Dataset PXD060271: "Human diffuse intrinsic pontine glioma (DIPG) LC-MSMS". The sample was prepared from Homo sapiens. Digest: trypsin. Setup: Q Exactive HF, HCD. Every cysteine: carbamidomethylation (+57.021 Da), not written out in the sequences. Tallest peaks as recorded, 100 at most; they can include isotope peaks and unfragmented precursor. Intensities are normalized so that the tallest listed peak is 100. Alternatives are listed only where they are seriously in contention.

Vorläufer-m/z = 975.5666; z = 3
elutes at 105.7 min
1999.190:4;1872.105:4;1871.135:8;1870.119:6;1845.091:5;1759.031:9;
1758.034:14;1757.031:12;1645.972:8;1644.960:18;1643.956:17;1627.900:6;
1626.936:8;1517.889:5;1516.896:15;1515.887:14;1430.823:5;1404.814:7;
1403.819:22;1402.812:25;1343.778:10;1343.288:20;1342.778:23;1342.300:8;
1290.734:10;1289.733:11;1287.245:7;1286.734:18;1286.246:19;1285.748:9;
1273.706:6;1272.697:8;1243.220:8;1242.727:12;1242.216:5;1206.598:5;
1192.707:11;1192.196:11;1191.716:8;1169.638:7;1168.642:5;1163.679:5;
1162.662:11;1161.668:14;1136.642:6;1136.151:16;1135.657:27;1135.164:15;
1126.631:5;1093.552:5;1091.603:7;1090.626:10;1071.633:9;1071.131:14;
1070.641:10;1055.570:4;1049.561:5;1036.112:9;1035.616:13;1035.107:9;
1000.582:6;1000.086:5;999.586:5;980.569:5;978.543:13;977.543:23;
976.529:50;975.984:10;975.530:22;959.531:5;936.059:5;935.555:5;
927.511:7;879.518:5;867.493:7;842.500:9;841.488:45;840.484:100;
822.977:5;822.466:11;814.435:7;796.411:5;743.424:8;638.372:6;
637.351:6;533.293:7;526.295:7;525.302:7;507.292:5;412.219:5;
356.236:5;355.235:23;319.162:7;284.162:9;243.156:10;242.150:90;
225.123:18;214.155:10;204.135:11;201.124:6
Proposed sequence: IQLSTIEAAQLLQILQALHPPLTIDGK
Probability correct: 99%
Formula: C133H226N34O39
Monoisotopic mass: 2923.6746 Da
Mass error: +1.1 ppm
Share of listed intensity explained: 69%
Backbone bonds with an ion: 20 of 26
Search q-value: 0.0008
Explained peaks:
204.135 → y2
319.162 → y3
533.293 → y5
743.424 → y7
840.484 → y8
1090.626 → y10
1161.668 → y11
1289.733 → y12
1402.812 → y13
1515.887 → y14
1643.956 → y15
822.466 → y15^2
1757.031 → y16
1870.119 → y17
935.555 → y17^2
999.586 → y18^2
1035.107 → y19^2
1070.641 → y20^2
1135.164 → y21^2
1242.216 → y23^2
1285.748 → y24^2
1342.300 → y25^2
242.150 → b2
355.235 → b3
927.511 → b9
1055.570 → b10
1168.642 → b11
959.531 → y9-18
1272.697 → y12-17
1626.936 → y15-17
1126.631 → y21-17^2
225.123 → b2-17
525.302 → b5-18
526.295 → b5-17
214.155 → a2
201.124 → internal LS
243.156 → b2 isotope
356.236 → b3 isotope
841.488 → y8 isotope
936.059 → y17^2 isotope
1000.086 → y18^2 isotope
1000.582 → y18^2 2nd isotope
1035.616 → y19^2 isotope
1036.112 → y19^2 2nd isotope
1135.657 → y21^2 isotope
1136.151 → y21^2 2nd isotope
1162.662 → y11 isotope
1169.638 → b11 isotope
1242.727 → y23^2 isotope
1243.220 → y23^2 2nd isotope
1273.706 → y12-17 isotope
1286.246 → y24^2 isotope
1290.734 → y12 isotope
1403.819 → y13 isotope
1404.814 → y13 2nd isotope
1516.896 → y14 isotope
1517.889 → y14 2nd isotope
1644.960 → y15 isotope
1645.972 → y15 2nd isotope
1758.034 → y16 isotope
1759.031 → y16 2nd isotope
1871.135 → y17 isotope